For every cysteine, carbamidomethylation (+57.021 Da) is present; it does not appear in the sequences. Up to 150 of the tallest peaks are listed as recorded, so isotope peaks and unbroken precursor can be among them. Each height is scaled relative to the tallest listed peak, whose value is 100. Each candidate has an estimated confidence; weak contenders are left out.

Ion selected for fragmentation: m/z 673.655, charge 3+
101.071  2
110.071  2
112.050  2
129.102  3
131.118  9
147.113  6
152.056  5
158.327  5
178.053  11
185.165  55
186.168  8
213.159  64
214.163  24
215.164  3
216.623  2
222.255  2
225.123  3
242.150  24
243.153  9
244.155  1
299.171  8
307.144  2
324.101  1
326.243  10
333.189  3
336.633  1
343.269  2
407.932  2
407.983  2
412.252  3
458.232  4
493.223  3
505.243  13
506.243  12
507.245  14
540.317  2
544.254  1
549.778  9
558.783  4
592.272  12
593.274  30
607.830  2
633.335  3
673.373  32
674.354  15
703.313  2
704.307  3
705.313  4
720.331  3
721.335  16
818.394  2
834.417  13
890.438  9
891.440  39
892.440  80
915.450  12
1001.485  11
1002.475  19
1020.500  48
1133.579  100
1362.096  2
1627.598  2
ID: M(ox)PDGREVTTTPLAADDWK (prob. 90%)
Modifications: oxidation on M1 | Molecular formula: C86H135N23O31S | Monoisotopic mass: 2017.9415 Da | Share of listed intensity explained: 7% | Backbone bonds with an ion: 5 of 17 | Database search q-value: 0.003 | Precursor neutral mass: 2017.943 Da | Residues the ladder does not order: M1-T10, A13-D16
Annotation: 147.11 y1+; 333.19 y2+; 705.31 y6+; 818.39 y7+; 915.45 y8+; 458.23 y8++; 129.10 y1-H2O+; 493.22 b9-H2O++; 592.27 b11-H2O++; 720.33 b14-NH3++

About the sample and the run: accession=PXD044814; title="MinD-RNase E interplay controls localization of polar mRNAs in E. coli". Species sampled: Escherichia coli. Sample conditions: strain: chi1488 (minicell-producing); material: minicells (cell poles); extract: anti-GFP pull-down of MS2-GFP-bound RNA, on-bead tryptic digest. Protease: trypsin. Measured on Q Exactive Plus. Charge deconvolution was applied to those fragments whose charge was readable.